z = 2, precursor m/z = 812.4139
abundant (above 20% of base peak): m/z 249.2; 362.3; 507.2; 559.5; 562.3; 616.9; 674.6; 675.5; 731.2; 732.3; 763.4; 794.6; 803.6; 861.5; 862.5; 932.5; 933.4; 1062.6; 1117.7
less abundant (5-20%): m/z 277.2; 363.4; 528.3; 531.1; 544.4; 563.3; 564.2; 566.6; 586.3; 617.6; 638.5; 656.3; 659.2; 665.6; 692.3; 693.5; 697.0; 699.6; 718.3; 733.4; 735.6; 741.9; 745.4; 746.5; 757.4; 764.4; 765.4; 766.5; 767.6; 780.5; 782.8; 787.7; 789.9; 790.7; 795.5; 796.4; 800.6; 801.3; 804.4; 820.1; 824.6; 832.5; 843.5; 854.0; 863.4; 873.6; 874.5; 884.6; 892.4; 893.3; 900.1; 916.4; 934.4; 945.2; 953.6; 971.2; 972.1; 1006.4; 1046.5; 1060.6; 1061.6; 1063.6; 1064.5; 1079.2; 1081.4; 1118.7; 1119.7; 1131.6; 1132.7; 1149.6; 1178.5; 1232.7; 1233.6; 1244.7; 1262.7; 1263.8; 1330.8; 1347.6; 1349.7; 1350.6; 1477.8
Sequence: YIDDGKAEGISISQK - 0.99
Modified residues: none
Elemental formula: C70H114N18O26
Calculated mass: 1622.8152 Da
Bond coverage: 12 of 14
Source protein: AprA (aprA, A8JZM3)
Location: 456-470
Measured neutral mass: 1622.813 Da
Residues the ladder does not order: Y1-I2, G9-I10
Assigned peaks: 362.3 -> y3; 562.3 -> y5; 732.3 -> y7; 861.5 -> y8; 932.5 -> y9; 1060.6 -> y10; 1117.7 -> y11; 559.5 -> y11 2+; 1232.7 -> y12; 616.9 -> y12 2+; 1347.6 -> y13; 674.6 -> y13 2+; 277.2 -> b2; 507.2 -> b4; 564.2 -> b5; 692.3 -> b6; 763.4 -> b7; 892.4 -> b8; 1062.6 -> b10; 1149.6 -> b11; 1262.7 -> b12; 1349.7 -> b13; 1477.8 -> b14; 544.4 -> y5-H2O; 843.5 -> y8-H2O; 745.4 -> b7-H2O; 874.5 -> b8-H2O; 1131.6 -> b11-H2O; 1244.7 -> b12-H2O; 249.2 -> a2; 803.6 -> precursor-H2O 2+; 563.3 -> y5 isotope; 733.4 -> y7 isotope; 764.4 -> b7 isotope; 862.5 -> y8 isotope; 893.3 -> b8 isotope; 933.4 -> y9 isotope; 1063.6 -> b10 isotope; 1118.7 -> y11 isotope; 1263.8 -> b12 isotope; 1350.6 -> b13 isotope

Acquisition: Species in the dataset: Bathymodiolus thermophilus and Bathymodiolus azoricus. The sample: material: gill tissue. Cleavage enzyme: trypsin. Fragment masses are of low resolution, good to about 0.5 m/z.